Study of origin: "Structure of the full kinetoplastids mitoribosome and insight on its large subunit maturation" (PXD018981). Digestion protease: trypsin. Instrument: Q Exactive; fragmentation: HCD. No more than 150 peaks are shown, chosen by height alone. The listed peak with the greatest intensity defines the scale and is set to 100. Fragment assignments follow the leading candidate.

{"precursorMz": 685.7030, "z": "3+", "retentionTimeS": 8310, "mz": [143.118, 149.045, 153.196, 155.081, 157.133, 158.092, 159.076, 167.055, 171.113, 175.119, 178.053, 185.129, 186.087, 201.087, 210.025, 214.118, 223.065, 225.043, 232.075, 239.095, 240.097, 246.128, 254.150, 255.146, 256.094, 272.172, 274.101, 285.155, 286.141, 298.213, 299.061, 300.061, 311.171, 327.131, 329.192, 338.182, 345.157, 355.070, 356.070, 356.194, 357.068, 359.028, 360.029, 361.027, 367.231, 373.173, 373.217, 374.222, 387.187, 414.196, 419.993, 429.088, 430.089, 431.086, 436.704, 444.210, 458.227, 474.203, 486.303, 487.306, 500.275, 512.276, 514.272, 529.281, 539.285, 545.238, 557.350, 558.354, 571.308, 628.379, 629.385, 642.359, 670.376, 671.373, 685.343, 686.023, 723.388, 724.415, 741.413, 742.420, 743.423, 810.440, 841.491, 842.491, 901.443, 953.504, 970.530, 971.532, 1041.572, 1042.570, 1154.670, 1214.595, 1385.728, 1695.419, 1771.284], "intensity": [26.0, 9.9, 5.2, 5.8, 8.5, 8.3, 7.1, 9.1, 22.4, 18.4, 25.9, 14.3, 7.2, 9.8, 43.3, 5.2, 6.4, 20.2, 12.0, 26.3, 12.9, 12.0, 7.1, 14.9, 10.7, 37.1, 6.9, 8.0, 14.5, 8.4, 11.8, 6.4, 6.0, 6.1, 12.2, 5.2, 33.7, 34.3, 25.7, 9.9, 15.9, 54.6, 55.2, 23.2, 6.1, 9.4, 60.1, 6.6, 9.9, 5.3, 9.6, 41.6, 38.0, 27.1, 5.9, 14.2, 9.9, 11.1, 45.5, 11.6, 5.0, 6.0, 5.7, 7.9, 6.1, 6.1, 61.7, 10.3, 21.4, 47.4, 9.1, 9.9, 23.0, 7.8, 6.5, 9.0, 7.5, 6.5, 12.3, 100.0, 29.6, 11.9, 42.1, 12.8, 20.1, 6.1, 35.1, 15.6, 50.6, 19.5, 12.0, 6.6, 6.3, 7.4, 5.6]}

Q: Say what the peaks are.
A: 143.118 (a2+) | 157.133 (internal AL-CO) | 158.092 (y1-NH3+) | 159.076 (internal SA) | 171.113 (b2+) | 175.119 (y1+) | 185.129 (internal AL) | 186.087 (internal NA) | 201.087 (internal AE) | 214.118 (internal VN) | 232.075 (internal AC[Carbamidomethyl]) | 255.146 (y2-NH3+) | 256.094 (internal ADS-H2O) | 272.172 (y2+) | 274.101 (internal ADS) | 285.155 (internal VNA) | 286.141 (b3+) | 298.213 (internal ALL) | 345.157 (internal LAC[Carbamidomethyl]) | 356.194 (y3-NH3+) | 373.173 (b4+) | 373.217 (y3+) | 374.222 (y3+ iso1) | 387.187 (internal DSAL) | 414.196 (internal AEVN) | 444.210 (b5+) | 474.203 (internal C[Carbamidomethyl]LAE) | 486.303 (y4+) | 487.306 (y4+ iso1) | 512.276 (y10-H2O++) | 539.285 (b6-H2O+) | 557.350 (y5+) | 558.354 (y5+ iso1) | 628.379 (y6+) | 629.385 (y6+ iso1) | 670.376 (b7+) | 671.373 (b7+ iso1) | 724.415 (y7-H2O+) | 741.413 (b8+) | 742.420 (y7+) | 743.423 (y7+ iso1) | 841.491 (y8+) | 842.491 (y8+ iso1) | 901.443 (b9+) | 953.504 (y9-NH3+) | 970.530 (y9+) | 971.532 (y9+ iso1) | 1041.572 (y10+) | 1042.570 (y10+ iso1) | 1154.670 (y11+) | 1214.595 (b12+) | 1385.728 (y13+)

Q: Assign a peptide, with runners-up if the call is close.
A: VADSALLAC[Carbamidomethyl]LAEVNAAITPR
How sure: 99%

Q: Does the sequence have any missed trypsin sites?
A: None.

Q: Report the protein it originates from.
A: Uncharacterized protein (LtaPh_3028900, A0A640KMF6, Leishmania tarentolae), residues 102 to 121.

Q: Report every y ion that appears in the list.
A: y1, y2, y3, y4, y5, y6, y7, y8, y9, y10, y11 and y13.